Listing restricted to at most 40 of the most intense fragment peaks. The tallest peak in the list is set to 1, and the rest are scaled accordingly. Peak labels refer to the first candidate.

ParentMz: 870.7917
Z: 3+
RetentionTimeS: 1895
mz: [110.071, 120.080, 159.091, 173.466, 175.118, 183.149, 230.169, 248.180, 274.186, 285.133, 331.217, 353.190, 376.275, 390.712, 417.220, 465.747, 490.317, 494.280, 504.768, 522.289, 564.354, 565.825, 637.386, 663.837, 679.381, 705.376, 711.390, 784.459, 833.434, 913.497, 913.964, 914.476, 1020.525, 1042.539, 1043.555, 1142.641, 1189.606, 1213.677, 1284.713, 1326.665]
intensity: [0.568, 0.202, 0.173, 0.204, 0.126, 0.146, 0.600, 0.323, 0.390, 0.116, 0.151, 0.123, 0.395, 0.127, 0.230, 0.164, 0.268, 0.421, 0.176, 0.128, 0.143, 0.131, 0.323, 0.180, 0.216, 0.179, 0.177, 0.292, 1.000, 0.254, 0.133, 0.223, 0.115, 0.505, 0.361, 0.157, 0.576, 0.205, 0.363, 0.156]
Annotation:
833.434  b5
230.169  tag ion
1189.606  y7
110.071  H immonium
1042.539  y6
494.280  b2
376.275  y1
1284.713  b10
637.386  y3
784.459  y4
490.317  y2
913.497  y5
1213.677  b9
120.080  F immonium
663.837  y8^2+
705.376  b4
711.390  b11^2+
1142.641  b8
1326.665  y8
331.217  b1
913.964  b14^2+
285.133  internal HF
Likeliest peptide: (+229.16)-TYPNQPIVAAHFEEFFNK(+229.16) [high, 99%]
Calculated monoisotopic mass: 2609.3684 Da
Explained intensity: 67%
Bonds covered: 14 of 17
Source protein: BRO1 domain-containing protein (CTHT_0020270, G0S3A2)
Position in protein: 613-630
Species: Chaetomium thermophilum
Measured neutral mass: 2609.353 Da

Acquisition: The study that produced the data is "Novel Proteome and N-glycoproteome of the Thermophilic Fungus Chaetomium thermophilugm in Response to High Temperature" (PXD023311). The sample comes from Thermochaetoides thermophila. Sample conditions: strain: CGMCC 3.17990; material: mycelium; medium: CCM medium; time: 3 days growth; temperature: 30, 50 and 55 °C mixed in one TMT set; fraction: 13. Protein digestion was performed with trypsin. MS instrument: Q Exactive Plus | fragmentation: HCD.